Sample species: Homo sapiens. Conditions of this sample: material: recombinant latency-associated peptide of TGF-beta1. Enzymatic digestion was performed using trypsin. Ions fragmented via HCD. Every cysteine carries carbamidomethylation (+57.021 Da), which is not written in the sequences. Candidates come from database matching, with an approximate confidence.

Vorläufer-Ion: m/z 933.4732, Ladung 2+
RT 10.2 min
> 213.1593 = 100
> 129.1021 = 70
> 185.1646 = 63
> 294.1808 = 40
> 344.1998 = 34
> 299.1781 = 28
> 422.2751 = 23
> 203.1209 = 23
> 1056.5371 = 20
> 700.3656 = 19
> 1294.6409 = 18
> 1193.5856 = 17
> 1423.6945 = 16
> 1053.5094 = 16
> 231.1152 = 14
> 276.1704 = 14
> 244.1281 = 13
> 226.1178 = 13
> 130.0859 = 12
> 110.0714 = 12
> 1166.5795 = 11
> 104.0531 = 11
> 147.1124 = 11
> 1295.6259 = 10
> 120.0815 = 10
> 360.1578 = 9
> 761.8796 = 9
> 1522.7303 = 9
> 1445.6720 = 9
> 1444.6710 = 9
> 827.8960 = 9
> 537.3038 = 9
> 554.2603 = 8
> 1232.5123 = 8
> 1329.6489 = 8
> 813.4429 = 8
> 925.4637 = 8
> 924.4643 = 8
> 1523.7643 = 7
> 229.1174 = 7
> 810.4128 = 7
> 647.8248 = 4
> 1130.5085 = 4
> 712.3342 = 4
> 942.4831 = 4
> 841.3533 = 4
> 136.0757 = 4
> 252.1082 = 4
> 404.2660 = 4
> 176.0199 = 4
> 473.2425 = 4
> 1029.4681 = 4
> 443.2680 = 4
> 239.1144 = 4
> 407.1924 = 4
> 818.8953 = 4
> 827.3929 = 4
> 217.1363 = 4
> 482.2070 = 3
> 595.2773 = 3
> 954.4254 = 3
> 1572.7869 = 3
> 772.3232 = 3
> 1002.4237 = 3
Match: VLMVETHNEIYDKFK (99%)
Mods: none
Chemical formula: C85H132N20O25S
Monoisotopic mass: 1864.9393 Da
Explained intensity: 87%
Precursor neutral mass: 1864.932 Da
Order taken from the database: V1-L2
What each peak is: y1 +K (147.1124), y2 +F (294.1808), y3 +K (422.2751), y4 +D (537.3038), y5 +Y (700.3656), y6 +I (813.4429), y7 +E (942.4831), y8 +N (1056.5371), y9 +H (1193.5856), y10 +T (1294.6409), y10(2+) (647.8248), y11 +E (1423.6945), y11(2+) (712.3342), y12 +V (1522.7303), y12(2+) (761.8796), y13(2+) +M (827.3929), b2 +VL (213.1593), b3 +M (344.1998), b4 +V (443.2680), b7 +ETH (810.4128), b8 +N (924.4643), b9 +E (1053.5094), b10 +I (1166.5795), b11 +Y (1329.6489), b12 +D (1444.6710), b13 +K (1572.7869), y1-H2O (129.1021), y1-NH3 (130.0859), y2-H2O (276.1704), y3-H2O (404.2660), y7-NH3 (925.4637), y13-NH3(2+) (818.8953), a2 (185.1646), int MV-CO (203.1209), int VE (229.1174), int MV (231.1152), int TH (239.1144), int DK (244.1281), int HN (252.1082), int MVE (360.1578), int YDK (407.1924), int LMVE (473.2425), int YDKF (554.2603), immonium M (104.0531), immonium H (110.0714), immonium F (120.0815), immonium Y (136.0757), b12 iso1 (1445.6720)